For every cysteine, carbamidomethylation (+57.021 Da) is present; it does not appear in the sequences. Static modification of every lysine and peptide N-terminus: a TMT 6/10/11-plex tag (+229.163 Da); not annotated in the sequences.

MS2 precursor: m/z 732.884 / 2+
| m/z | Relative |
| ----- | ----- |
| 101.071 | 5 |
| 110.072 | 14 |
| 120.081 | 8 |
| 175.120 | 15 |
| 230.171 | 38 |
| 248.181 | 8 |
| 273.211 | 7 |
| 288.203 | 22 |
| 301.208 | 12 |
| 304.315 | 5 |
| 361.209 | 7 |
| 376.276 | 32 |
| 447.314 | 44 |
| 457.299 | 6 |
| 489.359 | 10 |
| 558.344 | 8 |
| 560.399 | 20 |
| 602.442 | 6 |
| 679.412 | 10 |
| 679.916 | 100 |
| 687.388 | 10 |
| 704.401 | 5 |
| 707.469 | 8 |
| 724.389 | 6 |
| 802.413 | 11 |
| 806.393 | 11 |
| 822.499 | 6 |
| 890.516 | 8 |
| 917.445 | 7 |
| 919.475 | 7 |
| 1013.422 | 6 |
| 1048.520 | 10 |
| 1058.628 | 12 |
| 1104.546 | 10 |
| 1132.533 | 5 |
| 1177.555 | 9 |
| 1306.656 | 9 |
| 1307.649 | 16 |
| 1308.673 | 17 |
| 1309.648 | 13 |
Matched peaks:
101.071 → imm. Q
175.120 → y1
230.171 → tag ion
288.203 → y2
361.209 → b1
806.393 → b5
919.475 → b6
1048.520 → b7
1104.546 → y9
1177.555 → b8
Peptide candidates:
1. MSTQELEELR, very strong
Modifications: only the fixed ones
Calculated mass: 1463.7493 Da
Share of listed intensity explained: 24%
Bond coverage: 6 of 9
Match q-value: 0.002
Observed mass: 1463.753 Da
Order taken from the database: S2-E5

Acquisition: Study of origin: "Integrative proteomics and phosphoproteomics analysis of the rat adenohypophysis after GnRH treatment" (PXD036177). This one is from Rattus norvegicus. Experimental condition: material: adenohypophysis; multiplexed conditions: negative control and GnRH (gonadorelin) treated. Protease used: trypsin. Recorded with HCD fragmentation (instrument: Q Exactive HF).